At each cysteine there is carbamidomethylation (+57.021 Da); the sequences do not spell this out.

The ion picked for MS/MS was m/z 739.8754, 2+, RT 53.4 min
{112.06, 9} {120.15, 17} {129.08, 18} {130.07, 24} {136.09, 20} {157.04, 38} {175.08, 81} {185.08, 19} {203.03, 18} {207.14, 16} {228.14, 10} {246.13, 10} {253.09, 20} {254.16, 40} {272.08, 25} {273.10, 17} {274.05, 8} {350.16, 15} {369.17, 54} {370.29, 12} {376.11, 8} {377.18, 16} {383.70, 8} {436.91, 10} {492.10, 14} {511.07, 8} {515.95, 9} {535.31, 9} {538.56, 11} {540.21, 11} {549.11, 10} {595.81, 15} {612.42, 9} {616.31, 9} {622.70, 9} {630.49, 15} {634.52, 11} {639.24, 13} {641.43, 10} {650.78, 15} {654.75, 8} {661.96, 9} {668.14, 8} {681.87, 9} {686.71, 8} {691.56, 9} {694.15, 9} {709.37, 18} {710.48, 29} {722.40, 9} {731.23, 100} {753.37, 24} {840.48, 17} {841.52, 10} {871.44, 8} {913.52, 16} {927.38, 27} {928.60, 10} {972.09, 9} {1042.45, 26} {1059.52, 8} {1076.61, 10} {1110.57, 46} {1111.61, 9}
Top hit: RPDGTCLIYIDR 0.99
Monoisotopic mass: 1477.7347 Da
Backbone bonds with an ion: 6 of 11
Protein match: 3-isopropylmalate dehydratase large subunit (leuC, A0A7Y7QTC1)
Protein positions: 21-32
Observed mass: 1477.736 Da
Peaks accounted for:
  129.08 a1
  136.09 Imm-Y
  157.04 y1-H2O
  175.08 y1
  254.16 b2
  369.17 b3
  370.29 b3 13C
  661.96 y11^2+
  731.23 parent-H2O^2+
  913.52 b8
  1059.52 b9-NH3
  1076.61 b9
  1110.57 y9
  1111.61 y9 13C

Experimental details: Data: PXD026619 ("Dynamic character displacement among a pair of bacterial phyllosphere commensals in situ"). The study covers Rhizobium sp. Leaf68 and Sphingomonas sp. Leaf257. Protein digestion was performed with trypsin. Fragmentation: HCD; instrument: Orbitrap Fusion. Fragment tolerance: 0.5 m/z.